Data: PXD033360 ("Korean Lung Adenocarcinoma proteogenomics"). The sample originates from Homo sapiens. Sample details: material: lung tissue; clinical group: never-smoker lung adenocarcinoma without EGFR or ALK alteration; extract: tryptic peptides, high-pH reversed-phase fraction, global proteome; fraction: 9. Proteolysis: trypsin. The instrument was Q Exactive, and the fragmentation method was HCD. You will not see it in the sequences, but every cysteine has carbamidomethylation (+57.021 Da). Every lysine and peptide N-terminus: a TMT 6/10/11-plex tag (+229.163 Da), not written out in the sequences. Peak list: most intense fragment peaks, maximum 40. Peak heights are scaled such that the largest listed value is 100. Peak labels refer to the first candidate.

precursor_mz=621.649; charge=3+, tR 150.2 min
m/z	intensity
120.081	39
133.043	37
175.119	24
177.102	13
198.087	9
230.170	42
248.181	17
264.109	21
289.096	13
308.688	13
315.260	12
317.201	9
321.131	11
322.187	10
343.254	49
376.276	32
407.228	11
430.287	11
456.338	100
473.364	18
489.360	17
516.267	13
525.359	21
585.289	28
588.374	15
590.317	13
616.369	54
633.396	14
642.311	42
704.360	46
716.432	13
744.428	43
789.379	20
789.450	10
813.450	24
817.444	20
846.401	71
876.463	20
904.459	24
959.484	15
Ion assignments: 175.119 (y1); 322.187 (y2); 516.267 (y4); 585.289 (y5); 642.311 (y6); 789.379 (y7); 846.401 (y8); 959.484 (y9); 343.254 (b1); 456.338 (b2); 616.369 (b3); 744.428 (b4); 904.459 (b5); 315.260 (a1); 588.374 (a3); 716.432 (a4); 876.463 (a5); 264.109 (int. S[Dehydrated]GH); 289.096 (int. CQ); 321.131 (int. GS[Dehydrated]GH); 120.081 (imm(F)); 133.043 (imm(C(cam))); 230.170 (cleaved tag)
Proposed peptide: LLCQCLGFGS[Dehydrated]GHFR
Estimated probability: 0.90
Alternatives: n/a
Backbone bonds with an ion: 12 of 13; From protein: Fibronectin (FN1, P02751); Taxon: Homo sapiens; Precursor neutral mass: 1861.925 Da